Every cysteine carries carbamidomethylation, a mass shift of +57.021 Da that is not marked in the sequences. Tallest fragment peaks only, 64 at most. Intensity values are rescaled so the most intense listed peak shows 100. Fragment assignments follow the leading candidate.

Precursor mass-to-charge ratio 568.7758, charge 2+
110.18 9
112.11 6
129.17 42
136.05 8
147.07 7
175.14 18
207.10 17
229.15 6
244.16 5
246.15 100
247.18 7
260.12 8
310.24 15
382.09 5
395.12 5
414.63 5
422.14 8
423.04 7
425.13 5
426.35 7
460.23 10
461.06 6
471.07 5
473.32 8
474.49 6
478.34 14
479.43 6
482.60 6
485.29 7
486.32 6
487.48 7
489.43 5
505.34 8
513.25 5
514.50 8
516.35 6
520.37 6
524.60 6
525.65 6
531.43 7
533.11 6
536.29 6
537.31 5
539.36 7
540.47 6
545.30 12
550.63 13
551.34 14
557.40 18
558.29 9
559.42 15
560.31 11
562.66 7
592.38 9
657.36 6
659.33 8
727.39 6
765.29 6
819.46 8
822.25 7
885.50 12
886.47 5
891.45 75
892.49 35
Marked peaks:
y1 +R 175.14
y2 +A 246.15
y5 +PSD 545.30
y6 +N 659.33
b4 478.34
b5 +N 592.38
b8 +PSD 891.45
y2-NH3 229.15
y8-NH3 885.50
b4-H2O 460.23
a2 207.10
b4 13C 479.43
y8-NH3 13C 886.47
b8 13C 892.49
Leading candidate: SFSRNPSDAR
P(correct): 95%
Other contenders: none found
Calculated monoisotopic mass: 1135.5370 Da
Mass error: +0.0 ppm
Matched intensity: 44%
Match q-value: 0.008
From protein: Splicing factor 1 (Sf1, F6SRV1)
Position in protein: 156-165

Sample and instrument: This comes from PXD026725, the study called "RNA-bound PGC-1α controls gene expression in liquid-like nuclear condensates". Biological source: Mus musculus. enzyme=trypsin. The fragment scans are low resolution (about ±0.5 m/z).